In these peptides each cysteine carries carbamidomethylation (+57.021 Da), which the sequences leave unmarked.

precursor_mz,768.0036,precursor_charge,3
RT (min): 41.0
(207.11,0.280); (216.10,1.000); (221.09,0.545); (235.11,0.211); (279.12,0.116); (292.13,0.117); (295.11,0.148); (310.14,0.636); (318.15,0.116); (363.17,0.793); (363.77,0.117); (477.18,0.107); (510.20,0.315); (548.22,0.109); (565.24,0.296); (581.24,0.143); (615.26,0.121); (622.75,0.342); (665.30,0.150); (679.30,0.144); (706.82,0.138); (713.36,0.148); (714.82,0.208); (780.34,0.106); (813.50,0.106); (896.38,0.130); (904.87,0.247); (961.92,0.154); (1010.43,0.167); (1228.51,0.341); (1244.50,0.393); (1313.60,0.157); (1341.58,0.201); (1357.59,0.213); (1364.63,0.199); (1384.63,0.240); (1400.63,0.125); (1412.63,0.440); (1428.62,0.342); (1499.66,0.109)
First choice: TNFMAPGM[+15.9949]EEDRPMGQIAYGA, probability 0.40; else TNFMAPGMEEDRPM[+15.9949]GQIAYGA, probability 0.35; else TNFM[+15.9949]APGMEEDRPMGQIAYGA, probability 0.10
The doubt is over which residue is modified.
Source protein: NADH-ubiquinone oxidoreductase 78 kDa subunit, mitochondrial (CTHT_0005960, G0RYA1) | Location: 730-750 | Precursor neutral mass: 2300.989 Da
Identified fragments, taking the likeliest candidate: y3 at 310.14, b2 at 216.10, b3 at 363.17, b5 at 565.24, b16++ at 904.87, y3-H2O at 292.13, y17-NH3++ at 896.38, b4-NH3 at 477.18, b5-NH3 at 548.22, b13-CH4SO at 1428.62

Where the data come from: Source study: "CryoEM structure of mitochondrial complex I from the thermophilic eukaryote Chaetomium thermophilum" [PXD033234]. The analysed material came from Thermochaetoides thermophila. Experimental condition: material: purified mitochondrial complex I. Proteins were digested with trypsin. Data were collected with HCD fragmentation on Orbitrap Fusion Lumos.